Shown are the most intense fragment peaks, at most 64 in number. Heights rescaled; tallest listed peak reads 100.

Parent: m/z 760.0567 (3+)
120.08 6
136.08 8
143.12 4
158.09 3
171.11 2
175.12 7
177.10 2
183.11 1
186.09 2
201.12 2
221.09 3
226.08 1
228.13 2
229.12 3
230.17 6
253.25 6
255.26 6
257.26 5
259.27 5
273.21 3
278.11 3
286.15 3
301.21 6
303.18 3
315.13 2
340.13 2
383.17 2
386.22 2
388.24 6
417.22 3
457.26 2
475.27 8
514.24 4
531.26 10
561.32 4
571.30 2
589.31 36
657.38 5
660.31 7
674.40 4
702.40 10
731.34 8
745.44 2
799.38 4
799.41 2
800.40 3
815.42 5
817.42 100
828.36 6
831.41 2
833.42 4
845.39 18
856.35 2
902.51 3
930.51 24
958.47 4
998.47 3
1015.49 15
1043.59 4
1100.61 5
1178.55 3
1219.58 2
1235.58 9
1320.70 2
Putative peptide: none found

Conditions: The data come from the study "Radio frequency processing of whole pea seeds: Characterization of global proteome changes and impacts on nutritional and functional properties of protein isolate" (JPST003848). Material from Lathyrus oleraceus subsp. oleraceus was analysed. Recorded for this sample: material: seed protein isolate. Protease: trypsin. Instrument = Q Exactive.